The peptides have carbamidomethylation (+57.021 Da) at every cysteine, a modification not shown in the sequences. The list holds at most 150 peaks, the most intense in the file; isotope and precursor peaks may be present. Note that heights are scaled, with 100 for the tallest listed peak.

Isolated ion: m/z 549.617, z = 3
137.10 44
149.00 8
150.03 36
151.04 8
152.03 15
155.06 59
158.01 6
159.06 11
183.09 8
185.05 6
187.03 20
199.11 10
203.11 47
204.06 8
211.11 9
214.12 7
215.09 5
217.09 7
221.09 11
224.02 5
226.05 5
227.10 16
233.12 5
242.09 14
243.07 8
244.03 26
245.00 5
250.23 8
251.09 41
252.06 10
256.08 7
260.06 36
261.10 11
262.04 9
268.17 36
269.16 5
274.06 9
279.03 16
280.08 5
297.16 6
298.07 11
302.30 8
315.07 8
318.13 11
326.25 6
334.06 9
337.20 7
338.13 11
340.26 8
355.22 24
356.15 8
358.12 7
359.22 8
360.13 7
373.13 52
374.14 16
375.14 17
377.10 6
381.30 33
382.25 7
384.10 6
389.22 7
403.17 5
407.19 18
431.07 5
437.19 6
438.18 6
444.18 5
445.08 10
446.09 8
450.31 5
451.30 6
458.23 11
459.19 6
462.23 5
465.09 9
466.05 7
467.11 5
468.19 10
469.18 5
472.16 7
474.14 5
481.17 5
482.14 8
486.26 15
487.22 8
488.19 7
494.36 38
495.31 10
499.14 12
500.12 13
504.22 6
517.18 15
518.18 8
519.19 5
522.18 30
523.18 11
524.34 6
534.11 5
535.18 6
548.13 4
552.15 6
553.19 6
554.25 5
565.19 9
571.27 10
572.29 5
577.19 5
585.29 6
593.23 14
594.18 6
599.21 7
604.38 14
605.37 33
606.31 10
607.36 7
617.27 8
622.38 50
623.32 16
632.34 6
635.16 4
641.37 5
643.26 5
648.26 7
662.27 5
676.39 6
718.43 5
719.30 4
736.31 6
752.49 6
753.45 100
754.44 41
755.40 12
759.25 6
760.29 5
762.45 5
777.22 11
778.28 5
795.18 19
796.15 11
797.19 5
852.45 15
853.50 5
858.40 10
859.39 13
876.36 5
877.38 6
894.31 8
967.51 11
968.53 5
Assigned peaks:
137.10 y1-H2O
155.06 y1
251.09 a2
268.17 y2
279.03 b2
381.30 y3
382.25 y3 isotope
407.19 b3
494.36 y4
495.31 y4 isotope
522.18 b4
523.18 b4 isotope
565.19 a5
593.23 b5
594.18 b5 isotope
604.38 y5-H2O
605.37 y5-NH3
606.31 y5-NH3 isotope
622.38 y5
623.32 y5 isotope
662.27 b6-H2O
753.45 y6
754.44 y6 isotope
777.22 b7-H2O
795.18 b7
796.15 b7 isotope
852.45 y7
853.50 y7 isotope
894.31 b8
967.51 y8
968.53 y8 isotope
Matches:
* FMQDASDVMQLLLK[Label:13C(6)15N(2)] (0.99)
Calculated monoisotopic mass: 1645.8299 Da | Share of listed intensity explained: 40% | Source protein: Importin-5 (IPO5, O00410) | Protein's organism: Homo sapiens

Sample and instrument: The sample material stems from Homo sapiens. The measurements were made on Orbitrap Fusion. Expect fragment mass errors of up to 0.5 m/z.